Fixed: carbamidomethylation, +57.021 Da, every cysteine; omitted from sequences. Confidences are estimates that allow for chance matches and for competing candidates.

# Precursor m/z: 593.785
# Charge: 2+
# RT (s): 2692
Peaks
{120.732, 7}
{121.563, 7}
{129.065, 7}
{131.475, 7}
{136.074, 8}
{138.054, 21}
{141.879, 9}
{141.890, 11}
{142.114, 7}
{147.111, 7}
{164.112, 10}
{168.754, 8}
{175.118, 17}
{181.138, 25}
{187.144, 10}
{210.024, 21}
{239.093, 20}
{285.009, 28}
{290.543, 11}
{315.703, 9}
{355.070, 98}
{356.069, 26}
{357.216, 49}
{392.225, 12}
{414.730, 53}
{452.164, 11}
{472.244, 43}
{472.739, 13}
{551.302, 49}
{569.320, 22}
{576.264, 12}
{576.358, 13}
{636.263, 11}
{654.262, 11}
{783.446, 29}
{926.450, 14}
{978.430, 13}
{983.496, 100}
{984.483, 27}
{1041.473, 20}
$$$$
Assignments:
129.065	b2
164.112	y1-NH3
181.138	y1
357.216	y5 2+
414.730	y6 2+
472.244	y7 2+
551.302	y4
636.263	b6
926.450	y7-NH3
1041.473	y8-NH3
Candidates:
1) GADDDR(+6.02)PSWR(+6.02), 99%
Chemical formula: C36[13C]12H71N17O18 | Calculated monoisotopic mass: 1185.5566 Da | Share of listed intensity explained: 32% | From protein: Eukaryotic translation initiation factor 3 subunit A (EIF3A, Q14152) | Organism: Homo sapiens | Residues the ladder does not order: G1-A2, P7-W9

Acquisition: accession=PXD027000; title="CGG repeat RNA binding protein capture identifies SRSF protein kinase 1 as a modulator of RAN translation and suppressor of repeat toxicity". The analysed material came from Homo sapiens. Triplex SILAC HEK293T, PP7-tagged RNA baits captured with PCP-3xFLAG on M2 FLAG beads; on-bead DTT reduction and trypsin digestion; 50 cm PepMap C18 nano-LC, 180 min gradient; Orbitrap Fusion. Experimental condition: strain: HEK293T; material: cells; extract: FLAG pull-down of PP7-tagged RNA. Cleaved with trypsin. MS2 spectra: HCD, acquired on Orbitrap Fusion.